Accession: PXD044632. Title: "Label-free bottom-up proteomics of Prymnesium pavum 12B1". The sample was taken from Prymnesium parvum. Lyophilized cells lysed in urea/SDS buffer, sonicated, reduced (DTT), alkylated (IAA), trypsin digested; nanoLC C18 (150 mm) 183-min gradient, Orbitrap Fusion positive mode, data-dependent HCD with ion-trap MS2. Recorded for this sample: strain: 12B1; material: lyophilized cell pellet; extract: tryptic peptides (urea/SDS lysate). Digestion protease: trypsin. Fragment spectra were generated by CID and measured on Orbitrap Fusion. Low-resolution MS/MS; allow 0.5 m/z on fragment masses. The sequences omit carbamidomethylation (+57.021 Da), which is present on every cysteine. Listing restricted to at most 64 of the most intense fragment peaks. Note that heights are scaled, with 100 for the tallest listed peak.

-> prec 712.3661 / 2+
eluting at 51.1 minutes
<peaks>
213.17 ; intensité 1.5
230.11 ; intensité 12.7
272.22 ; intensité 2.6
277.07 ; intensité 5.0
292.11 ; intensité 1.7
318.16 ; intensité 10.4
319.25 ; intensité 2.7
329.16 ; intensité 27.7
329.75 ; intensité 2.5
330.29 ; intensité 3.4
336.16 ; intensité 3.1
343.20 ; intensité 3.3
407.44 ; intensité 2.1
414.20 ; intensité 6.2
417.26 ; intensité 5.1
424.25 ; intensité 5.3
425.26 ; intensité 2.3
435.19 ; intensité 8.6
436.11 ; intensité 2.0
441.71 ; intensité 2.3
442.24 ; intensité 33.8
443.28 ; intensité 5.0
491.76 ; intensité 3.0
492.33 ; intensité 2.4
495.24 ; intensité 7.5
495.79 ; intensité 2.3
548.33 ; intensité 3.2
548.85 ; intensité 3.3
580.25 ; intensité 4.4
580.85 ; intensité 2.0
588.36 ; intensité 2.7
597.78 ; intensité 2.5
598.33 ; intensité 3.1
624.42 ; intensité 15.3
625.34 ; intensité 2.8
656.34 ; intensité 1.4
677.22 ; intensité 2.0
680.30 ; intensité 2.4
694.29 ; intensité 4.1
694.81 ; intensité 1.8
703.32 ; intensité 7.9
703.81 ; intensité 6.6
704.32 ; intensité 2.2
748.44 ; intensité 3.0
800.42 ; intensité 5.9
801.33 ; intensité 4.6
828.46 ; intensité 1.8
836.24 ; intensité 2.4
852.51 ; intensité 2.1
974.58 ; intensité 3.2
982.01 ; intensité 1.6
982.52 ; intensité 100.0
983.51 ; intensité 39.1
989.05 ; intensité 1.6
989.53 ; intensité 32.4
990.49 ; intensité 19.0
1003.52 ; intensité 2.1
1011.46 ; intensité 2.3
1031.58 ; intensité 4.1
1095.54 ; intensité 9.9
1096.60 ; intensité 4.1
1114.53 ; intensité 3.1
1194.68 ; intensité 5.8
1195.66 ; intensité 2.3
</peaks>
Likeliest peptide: TQVLPGGM[Oxidation]PPSAPR
Posterior probability: 99%
PTMs: oxidation on M8
Chemical formula: C61H102N18O19S
Error: -7.9 ppm
Cleavages seen: 6 of 13
From protein: inorganic diphosphatase (AB1Y20_020116, A0AB34JWA3)
Organism: Prymnesium parvum
Precursor neutral mass: 1422.718 Da
Order not shown by the fragments: T1-Q2, P5-M8, P9-S11, P13-R14
Fragment annotation:
y10 982.52
y10 isotope 983.51
b4 442.24
b3 329.16
y6 624.42
b2 230.11
y11 1095.54
a4 414.20
b8 800.42
y12 1194.68
b4-H2O 424.25
y11 isotope 1096.60
y3 343.20
y11^2 548.33
y10^2 491.76
y2 272.22
y12^2 597.78
y12 isotope 1195.66
b2-NH3 213.17